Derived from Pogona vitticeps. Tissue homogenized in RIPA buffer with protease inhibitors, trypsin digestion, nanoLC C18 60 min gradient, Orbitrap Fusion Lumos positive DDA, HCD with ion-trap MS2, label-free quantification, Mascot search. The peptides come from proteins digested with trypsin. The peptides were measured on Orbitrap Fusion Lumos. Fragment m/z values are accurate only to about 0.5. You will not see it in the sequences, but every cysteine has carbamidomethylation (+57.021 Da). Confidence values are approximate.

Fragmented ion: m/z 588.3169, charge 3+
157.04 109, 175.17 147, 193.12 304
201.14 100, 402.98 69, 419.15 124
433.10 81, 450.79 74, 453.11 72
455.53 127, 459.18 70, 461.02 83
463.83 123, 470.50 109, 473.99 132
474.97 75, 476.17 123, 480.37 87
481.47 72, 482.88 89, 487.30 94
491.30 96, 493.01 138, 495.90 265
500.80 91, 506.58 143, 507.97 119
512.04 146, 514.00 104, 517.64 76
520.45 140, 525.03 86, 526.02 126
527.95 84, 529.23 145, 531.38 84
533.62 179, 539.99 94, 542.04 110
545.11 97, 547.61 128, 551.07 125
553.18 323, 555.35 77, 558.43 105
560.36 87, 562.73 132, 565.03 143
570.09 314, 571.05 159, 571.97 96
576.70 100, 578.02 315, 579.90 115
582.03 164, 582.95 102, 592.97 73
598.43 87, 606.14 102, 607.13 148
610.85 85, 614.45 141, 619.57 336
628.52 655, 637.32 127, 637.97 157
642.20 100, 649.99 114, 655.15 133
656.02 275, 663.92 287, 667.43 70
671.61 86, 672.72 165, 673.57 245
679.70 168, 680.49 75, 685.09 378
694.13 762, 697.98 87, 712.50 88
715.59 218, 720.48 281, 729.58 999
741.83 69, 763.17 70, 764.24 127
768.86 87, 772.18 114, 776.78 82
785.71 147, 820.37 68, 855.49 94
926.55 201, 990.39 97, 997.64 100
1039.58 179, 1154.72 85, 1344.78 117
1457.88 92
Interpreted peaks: 193.12 y2+ +SS | 598.43 b5+ | 855.49 b7+ +EQ | 926.55 b8+ +A | 463.83 b8++ | 1039.58 b9+ +I | 520.45 b9++ | 1154.72 b10+ +D | 578.02 b10++ | 628.52 b11++ +T | 694.13 b12++ +M | 1457.88 b13+ +A | 729.58 b13++ | 175.17 y2-H2O+ | 619.57 b11-H2O++ | 685.09 b12-H2O++
Rank 1: LRSKLEQAIDTMALSS (0.99)
Mass error: -0.3 ppm | Intensity explained: 32% | Source protein: Plexin-A1 isoform X1 (PLXNA1, A0A6J0U8F1) | Taxon: Pogona vitticeps | Observed mass: 1761.929 Da | Residues the ladder does not order: L1-L5, E6-Q7